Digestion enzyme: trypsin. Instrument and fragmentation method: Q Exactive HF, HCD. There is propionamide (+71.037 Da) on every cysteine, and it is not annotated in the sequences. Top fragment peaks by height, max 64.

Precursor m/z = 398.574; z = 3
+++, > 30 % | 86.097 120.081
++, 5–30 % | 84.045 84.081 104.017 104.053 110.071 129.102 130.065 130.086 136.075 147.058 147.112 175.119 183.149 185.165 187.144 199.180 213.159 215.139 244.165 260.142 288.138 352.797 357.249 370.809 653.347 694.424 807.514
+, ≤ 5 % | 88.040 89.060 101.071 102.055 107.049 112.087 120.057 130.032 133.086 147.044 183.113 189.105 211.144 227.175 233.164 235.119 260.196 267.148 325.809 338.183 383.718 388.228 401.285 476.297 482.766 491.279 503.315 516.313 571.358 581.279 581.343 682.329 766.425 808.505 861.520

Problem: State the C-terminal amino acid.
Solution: Residue: lysine (K).

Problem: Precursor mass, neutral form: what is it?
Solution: 1192.700 Da, from (m/z − 1.00728) × 3.

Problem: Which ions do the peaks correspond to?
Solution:
147.112  y1
260.196  y2
357.249  y3
581.343  y5
694.424  y6
807.514  y7
491.279  y8^2
213.159  b2
129.102  y1-H2O
130.086  y1-NH3
476.297  y4-H2O
482.766  y8-NH3^2
185.165  a2
338.183  internal-LSH
84.081  imm(K-NH3)
86.097  imm(L/I)
110.071  imm(H)

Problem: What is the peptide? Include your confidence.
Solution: VICILSHPIK
Certainty: 99%
Alternative assignments: none in contention

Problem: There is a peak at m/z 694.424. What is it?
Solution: The ion observed at m/z 694.424 is y6. It represents the last 6 residues (LSHPIK), charge 1+.